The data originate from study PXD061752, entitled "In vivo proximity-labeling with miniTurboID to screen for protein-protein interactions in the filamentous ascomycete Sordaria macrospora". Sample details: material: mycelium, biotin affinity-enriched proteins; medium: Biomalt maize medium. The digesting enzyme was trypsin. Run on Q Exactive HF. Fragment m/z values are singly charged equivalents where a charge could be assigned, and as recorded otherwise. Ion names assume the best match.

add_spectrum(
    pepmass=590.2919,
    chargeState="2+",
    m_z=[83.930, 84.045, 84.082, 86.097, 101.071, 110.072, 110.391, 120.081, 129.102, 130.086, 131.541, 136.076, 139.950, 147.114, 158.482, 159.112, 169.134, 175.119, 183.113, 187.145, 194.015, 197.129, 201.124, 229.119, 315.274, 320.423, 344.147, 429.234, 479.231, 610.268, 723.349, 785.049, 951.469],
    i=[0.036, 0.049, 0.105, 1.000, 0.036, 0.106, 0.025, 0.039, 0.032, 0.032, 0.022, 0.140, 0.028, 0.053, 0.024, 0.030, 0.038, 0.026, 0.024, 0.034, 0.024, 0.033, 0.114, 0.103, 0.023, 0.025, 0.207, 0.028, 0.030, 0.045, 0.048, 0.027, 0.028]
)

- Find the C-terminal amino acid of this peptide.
  Lysine, i.e. K.

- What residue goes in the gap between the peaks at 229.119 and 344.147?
  The interval measures 115.028 and matches aspartate (D), residue mass 115.027.

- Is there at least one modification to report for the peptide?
  No, none to report.

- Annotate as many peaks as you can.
  y1 (147.114); y5 (479.231); y6 (610.268); y7 (723.349); y9 (951.469); b2 (229.119); b3 (344.147); y1-H2O (129.102); y1-NH3 (130.086); a2 (201.124); immonium K-NH3 (84.082); immonium L/I (86.097)

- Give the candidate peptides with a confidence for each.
  IDDLIMSGGMK
Match probability: 99%
Also possible: nothing close

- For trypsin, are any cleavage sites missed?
  No.

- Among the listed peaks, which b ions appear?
  b2 and b3.

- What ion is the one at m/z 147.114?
  m/z 147.114 is assigned as y1, that is, the last residue (K), charge 1+.

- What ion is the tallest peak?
  m/z 86.097 is immonium L/I: the immonium ion of leucine or isoleucine.